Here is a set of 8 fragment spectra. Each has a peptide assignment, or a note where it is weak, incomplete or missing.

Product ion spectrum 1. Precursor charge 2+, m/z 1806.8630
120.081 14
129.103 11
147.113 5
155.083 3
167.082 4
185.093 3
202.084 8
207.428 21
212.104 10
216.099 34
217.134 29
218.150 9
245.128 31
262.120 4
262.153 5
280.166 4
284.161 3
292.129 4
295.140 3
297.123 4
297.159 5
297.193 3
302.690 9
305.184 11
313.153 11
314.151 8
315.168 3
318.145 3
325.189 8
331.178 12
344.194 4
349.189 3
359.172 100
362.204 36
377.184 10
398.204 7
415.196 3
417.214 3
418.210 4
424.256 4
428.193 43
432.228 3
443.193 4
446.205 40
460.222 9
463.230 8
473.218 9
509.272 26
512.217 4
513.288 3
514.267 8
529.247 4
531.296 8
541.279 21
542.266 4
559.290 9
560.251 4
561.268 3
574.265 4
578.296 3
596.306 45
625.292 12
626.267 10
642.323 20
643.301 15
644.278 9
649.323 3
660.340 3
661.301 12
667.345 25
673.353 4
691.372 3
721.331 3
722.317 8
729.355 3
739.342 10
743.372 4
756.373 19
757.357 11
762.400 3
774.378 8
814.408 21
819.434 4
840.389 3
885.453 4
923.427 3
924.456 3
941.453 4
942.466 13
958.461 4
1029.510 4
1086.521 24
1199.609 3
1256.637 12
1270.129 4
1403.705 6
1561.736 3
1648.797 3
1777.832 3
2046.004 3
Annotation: nothing assigned
Interpretation: unidentified
Observed mass: 3611.711 Da

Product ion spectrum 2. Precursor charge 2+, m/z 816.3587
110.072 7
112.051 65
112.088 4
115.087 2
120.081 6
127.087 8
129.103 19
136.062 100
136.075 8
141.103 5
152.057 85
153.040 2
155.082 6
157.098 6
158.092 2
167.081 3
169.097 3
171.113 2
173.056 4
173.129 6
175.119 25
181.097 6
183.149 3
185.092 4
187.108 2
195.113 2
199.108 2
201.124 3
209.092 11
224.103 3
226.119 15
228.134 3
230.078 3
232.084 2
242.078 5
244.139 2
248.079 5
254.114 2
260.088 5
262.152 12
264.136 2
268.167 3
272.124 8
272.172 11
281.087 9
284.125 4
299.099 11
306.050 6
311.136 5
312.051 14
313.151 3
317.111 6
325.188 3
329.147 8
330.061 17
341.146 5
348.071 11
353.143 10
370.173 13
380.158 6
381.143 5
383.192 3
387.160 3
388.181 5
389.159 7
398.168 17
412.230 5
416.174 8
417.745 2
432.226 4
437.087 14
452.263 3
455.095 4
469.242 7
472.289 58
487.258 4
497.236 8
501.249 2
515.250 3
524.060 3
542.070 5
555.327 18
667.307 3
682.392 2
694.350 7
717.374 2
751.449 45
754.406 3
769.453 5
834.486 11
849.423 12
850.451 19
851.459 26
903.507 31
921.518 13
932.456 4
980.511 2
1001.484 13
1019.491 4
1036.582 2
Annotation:
175.119 → y(1)
262.152 → y(2)
472.289 → y(4)
849.423 → y(7)
157.098 → b(2)
272.124 → b(3)
329.147 → b(4)
416.174 → b(5)
515.250 → b(6)
158.092 → y(1)-NH3
244.139 → y(2)-H2O
555.327 → y(5)-H3PO4
751.449 → y(7)-H3PO4
932.456 → y(8)-H3PO4
1019.491 → y(9)-H3PO4
254.114 → b(3)-H2O
311.136 → b(4)-H2O
398.168 → b(5)-H2O
497.236 → b(6)-H2O
129.103 → a(2)
388.181 → a(5)
487.258 → a(6)
230.078 → GDG internal
242.078 → DGS-H2O internal
260.088 → DGS internal
317.111 → GDGS internal
112.088 → immonium R-NH3
Interpretation: VGDGSVST[+79.9663]PVT[+79.9663]PISR, highly likely / VGDGSVS[+79.9663]TPVT[+79.9663]PISR, less likely
PTMs: phosphorylation on T8 and phosphorylation on T11 | Formula: C62H108N18O29P2 | Theoretical neutral mass: 1630.7005 Da | Observed mass: 1630.703 Da

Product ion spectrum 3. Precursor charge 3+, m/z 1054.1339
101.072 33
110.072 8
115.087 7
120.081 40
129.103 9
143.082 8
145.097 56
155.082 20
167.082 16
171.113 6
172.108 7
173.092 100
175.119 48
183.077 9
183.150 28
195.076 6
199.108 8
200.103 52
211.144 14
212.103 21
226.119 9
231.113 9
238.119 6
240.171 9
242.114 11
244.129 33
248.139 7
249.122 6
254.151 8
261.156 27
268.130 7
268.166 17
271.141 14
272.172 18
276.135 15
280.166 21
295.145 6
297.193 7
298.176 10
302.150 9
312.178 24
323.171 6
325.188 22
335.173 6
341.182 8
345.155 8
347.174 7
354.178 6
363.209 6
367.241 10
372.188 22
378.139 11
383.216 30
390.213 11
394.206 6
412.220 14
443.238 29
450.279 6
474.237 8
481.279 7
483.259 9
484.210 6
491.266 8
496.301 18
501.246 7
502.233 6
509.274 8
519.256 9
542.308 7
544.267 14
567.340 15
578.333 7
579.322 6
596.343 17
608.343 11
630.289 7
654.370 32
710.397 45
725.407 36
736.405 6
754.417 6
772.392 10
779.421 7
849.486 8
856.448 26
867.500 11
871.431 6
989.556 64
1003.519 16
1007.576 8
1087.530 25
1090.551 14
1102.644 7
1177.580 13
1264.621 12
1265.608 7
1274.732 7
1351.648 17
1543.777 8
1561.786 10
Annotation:
175.119 → y(1)
312.178 → y(2)
383.216 → y(3)
496.301 → y(4)
567.340 → y(5)
654.370 → y(6)
725.407 → y(7)
363.209 → y(7)(2+)
856.448 → y(8)
1003.519 → y(9)
1090.551 → y(10)
1177.580 → y(11)
1264.621 → y(12)
1351.648 → y(13)
1561.786 → y(15)
173.092 → b(2)
244.129 → b(3)
372.188 → b(4)
519.256 → b(5)
1543.777 → y(15)-H2O
772.392 → y(15)-H2O(2+)
155.082 → b(2)-H2O
226.119 → b(3)-H2O
354.178 → b(4)-H2O
501.246 → b(5)-H2O
502.233 → b(5)-NH3
871.431 → b(9)-H3PO4
145.097 → a(2)
491.266 → a(5)
115.087 → AA-CO internal
143.082 → AA internal
172.108 → AQ-CO internal
183.150 → PI-CO internal
200.103 → AQ internal
211.144 → PI internal
231.113 → TF-H2O internal
248.139 → QF-CO internal
249.122 → TF internal
271.141 → AAQ internal
276.135 → QF internal
280.166 → PIS-H2O internal
298.176 → PIS internal
347.174 → AQF internal
378.139 → S[+79.9663]PI internal
101.072 → immonium Q
110.072 → immonium H
120.081 → immonium F
1265.608 → y(12) M+1
Interpretation: TAAQFSVS[+79.9663]PSTFQS[+79.9663]PISSSSFMASALAHR, about even / TAAQFSVSPS[+79.9663]TFQS[+79.9663]PISSSSFMASALAHR, less likely / TAAQFSVS[+79.9663]PS[+79.9663]TFQSPISSSSFMASALAHR, less likely / TAAQFSVSPST[+79.9663]FQS[+79.9663]PISSSSFMASALAHR, less likely
Observed mass: 3159.380 Da

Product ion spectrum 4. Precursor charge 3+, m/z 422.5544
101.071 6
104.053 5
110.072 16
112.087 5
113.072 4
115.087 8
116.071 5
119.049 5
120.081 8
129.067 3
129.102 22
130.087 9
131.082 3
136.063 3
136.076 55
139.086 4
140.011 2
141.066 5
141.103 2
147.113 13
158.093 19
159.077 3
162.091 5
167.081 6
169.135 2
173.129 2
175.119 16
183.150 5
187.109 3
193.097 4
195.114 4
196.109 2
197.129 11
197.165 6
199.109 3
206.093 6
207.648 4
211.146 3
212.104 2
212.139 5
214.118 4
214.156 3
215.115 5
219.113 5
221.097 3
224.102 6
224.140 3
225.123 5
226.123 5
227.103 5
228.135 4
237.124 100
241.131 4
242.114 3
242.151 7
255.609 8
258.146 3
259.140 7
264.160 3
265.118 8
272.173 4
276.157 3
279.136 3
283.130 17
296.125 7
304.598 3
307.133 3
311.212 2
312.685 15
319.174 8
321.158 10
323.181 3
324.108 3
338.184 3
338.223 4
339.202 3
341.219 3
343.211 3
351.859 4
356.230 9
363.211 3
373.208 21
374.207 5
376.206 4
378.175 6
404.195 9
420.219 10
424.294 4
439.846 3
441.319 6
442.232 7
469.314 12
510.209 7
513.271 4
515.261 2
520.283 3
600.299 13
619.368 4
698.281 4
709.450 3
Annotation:
147.113 → y(1)
276.157 → y(2)
373.208 → y(3)
187.109 → y(3)(2+)
698.281 → y(6)
356.230 → b(3)
469.314 → b(4)
129.102 → y(1)-H2O
130.087 → y(1)-NH3
258.146 → y(2)-H2O
442.232 → y(4)-H3PO4
513.271 → y(5)-H3PO4
600.299 → y(6)-H3PO4
211.146 → b(2)-NH3
338.223 → b(3)-H2O
339.202 → b(3)-NH3
441.319 → a(4)
101.071 → immonium Q
374.207 → y(3) M+1
Interpretation: KVQIVSAS[+79.9663]PEK, highly likely / KVQIVS[+79.9663]ASPEK, less likely
PTMs: phosphorylation on S8 | Formula: C52H93N14O20P | Theoretical neutral mass: 1264.6428 Da | Observed mass: 1264.641 Da

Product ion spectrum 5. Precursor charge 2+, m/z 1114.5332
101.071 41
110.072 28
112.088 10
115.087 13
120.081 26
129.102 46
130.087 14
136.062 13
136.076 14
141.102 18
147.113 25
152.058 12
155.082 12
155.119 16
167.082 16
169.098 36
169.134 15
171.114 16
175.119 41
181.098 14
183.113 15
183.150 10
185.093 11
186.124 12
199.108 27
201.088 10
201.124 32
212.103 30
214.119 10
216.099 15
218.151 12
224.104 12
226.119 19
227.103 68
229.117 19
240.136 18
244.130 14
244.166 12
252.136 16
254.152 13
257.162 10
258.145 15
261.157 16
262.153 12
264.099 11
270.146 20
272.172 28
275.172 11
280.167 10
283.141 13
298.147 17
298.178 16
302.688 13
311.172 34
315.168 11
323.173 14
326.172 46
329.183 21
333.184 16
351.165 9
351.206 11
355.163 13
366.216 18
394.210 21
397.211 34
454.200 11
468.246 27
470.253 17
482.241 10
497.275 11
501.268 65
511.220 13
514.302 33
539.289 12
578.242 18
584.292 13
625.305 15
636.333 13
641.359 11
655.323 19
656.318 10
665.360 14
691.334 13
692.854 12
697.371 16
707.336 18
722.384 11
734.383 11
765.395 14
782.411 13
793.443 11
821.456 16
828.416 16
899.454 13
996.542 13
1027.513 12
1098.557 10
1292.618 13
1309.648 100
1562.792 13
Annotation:
175.119 → y(1)
262.153 → y(2)
470.253 → y(4)
584.292 → y(5)
697.371 → y(6)
828.416 → y(7)
899.454 → y(8)
1027.513 → y(9)
1098.557 → y(10)
1309.648 → y(12)
655.323 → y(12)(2+)
1562.792 → y(15)
201.124 → b(2)
329.183 → b(3)
1292.618 → y(12)-NH3
183.113 → b(2)-H2O
311.172 → b(3)-H2O
665.360 → b(7)-H3PO4
722.384 → b(8)-H3PO4
821.456 → b(9)-H3PO4
254.152 → PGV internal
283.141 → PNA internal
315.168 → SQV internal
351.206 → PGVP internal
482.241 → PNAQA internal
101.071 → immonium Q
110.072 → immonium H
112.088 → immonium R-NH3
Interpretation: LSQVAS[+79.9663]PGVPNAQAMLNHASR, almost certain
PTMs: phosphorylation on S6 | Formula: C90H151N30O32PS | Theoretical neutral mass: 2227.0569 Da | Observed mass: 2227.052 Da

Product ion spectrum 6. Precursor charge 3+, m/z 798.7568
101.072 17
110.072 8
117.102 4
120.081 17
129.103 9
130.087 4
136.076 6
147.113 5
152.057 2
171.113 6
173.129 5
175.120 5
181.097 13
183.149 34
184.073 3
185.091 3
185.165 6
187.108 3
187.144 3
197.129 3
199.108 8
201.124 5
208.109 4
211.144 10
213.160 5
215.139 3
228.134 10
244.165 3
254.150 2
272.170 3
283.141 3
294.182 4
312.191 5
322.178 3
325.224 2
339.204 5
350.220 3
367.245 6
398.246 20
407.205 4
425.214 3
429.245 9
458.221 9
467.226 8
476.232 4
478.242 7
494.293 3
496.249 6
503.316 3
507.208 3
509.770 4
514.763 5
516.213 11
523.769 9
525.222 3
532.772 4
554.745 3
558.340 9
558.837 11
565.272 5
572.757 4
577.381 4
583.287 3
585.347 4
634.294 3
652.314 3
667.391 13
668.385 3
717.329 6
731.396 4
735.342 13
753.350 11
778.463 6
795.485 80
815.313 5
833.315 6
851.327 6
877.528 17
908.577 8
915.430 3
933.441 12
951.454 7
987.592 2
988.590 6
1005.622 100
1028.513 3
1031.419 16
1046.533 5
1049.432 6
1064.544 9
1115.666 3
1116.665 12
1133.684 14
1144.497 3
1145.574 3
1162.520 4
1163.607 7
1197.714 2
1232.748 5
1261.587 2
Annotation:
147.113 → y(1)
429.245 → y(4)
585.347 → y(5)
795.485 → y(7)
398.246 → y(7)(2+)
908.577 → y(8)
1005.622 → y(9)
503.316 → y(9)(2+)
1133.684 → y(10)
1232.748 → y(11)
201.124 → b(2)
425.214 → b(4)
496.249 → b(5)
583.287 → b(6)
851.327 → b(8)
1049.432 → b(10)
525.222 → b(10)(2+)
1162.520 → b(11)
1261.587 → b(12)
129.103 → y(1)-H2O
130.087 → y(1)-NH3
778.463 → y(7)-NH3
988.590 → y(9)-NH3
1116.665 → y(10)-NH3
558.837 → y(10)-NH3(2+)
407.205 → b(4)-H2O
478.242 → b(5)-H2O
565.272 → b(6)-H2O
283.141 → b(6)-H2O(2+)
652.314 → b(7)-H2O
753.350 → b(8)-H3PO4
833.315 → b(8)-H2O
951.454 → b(10)-H3PO4
1031.419 → b(10)-H2O
476.232 → b(10)-H3PO4(2+)
516.213 → b(10)-H2O(2+)
1064.544 → b(11)-H3PO4
1144.497 → b(11)-H2O
532.772 → b(11)-H3PO4(2+)
572.757 → b(11)-H2O(2+)
1163.607 → b(12)-H3PO4
735.342 → b(14)-NH3(2+)
173.129 → a(2)
171.113 → PT-CO internal
181.097 → PT-H2O internal
183.149 → PI-CO internal
185.165 → LV-CO internal
187.144 → TL-CO internal
197.129 → TL-H2O internal
199.108 → PT internal
211.144 → PI internal
213.160 → LV internal
215.139 → TL internal
228.134 → VQ internal
294.182 → PTL-H2O internal
312.191 → PTL internal
339.204 → QPI internal
367.245 → PIR internal
577.381 → PIPIR internal
101.072 → immonium Q
110.072 → immonium H
Interpretation: SLSHASST[+79.9663]PTLVQPIPIRPGQK, about even / SLSHASS[+79.9663]TPTLVQPIPIRPGQK, less likely / SLSHAS[+79.9663]STPTLVQPIPIRPGQK, less likely
Observed mass: 2393.249 Da

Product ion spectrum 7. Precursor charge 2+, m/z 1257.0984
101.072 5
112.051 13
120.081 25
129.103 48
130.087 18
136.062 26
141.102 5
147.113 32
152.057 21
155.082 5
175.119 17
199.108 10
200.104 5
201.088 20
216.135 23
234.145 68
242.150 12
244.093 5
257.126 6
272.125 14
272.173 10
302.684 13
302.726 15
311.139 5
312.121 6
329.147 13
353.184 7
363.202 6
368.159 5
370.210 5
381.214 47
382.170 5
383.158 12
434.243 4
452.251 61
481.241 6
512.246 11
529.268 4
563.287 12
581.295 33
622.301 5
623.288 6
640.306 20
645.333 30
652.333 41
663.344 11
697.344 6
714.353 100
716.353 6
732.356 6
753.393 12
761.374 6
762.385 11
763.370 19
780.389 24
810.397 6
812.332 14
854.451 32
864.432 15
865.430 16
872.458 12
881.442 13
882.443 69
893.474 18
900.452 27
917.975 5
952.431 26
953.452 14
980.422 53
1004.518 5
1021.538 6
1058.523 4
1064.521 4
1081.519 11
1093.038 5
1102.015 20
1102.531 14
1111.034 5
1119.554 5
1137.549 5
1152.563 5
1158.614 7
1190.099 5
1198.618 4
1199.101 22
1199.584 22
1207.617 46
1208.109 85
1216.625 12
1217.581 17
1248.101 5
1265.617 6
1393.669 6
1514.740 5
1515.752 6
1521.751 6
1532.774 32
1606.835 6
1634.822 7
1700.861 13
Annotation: nothing assigned
Interpretation: no peptide assigned
Observed mass: 2512.182 Da

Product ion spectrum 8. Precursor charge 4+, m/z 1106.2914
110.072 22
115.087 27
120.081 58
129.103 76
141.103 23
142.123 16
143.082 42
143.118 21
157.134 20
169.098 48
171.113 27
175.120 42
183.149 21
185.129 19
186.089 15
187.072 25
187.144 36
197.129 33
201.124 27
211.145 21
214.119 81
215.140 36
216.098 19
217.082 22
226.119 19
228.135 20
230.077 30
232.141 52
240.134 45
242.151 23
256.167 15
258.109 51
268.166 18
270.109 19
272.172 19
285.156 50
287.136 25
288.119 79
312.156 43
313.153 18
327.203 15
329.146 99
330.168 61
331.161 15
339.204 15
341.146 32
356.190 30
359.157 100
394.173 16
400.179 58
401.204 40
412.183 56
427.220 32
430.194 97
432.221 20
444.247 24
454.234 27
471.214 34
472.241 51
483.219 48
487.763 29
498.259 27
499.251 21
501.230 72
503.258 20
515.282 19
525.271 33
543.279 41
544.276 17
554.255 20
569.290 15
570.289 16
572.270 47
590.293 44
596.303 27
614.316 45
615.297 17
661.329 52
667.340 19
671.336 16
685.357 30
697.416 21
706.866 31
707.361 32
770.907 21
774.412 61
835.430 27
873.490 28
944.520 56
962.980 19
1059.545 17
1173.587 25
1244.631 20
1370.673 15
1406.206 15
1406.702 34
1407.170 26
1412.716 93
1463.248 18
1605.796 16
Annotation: nothing assigned
Interpretation: none found
Observed mass: 4421.136 Da

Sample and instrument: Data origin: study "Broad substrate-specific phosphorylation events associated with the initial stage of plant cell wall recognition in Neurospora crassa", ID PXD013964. Organism(s): Neurospora crassa. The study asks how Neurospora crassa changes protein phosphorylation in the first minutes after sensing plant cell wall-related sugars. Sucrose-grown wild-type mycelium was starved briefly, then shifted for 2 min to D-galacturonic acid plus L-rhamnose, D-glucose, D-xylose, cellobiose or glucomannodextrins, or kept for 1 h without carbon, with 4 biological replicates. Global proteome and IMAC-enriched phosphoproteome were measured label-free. The measurements were made on Q Exactive.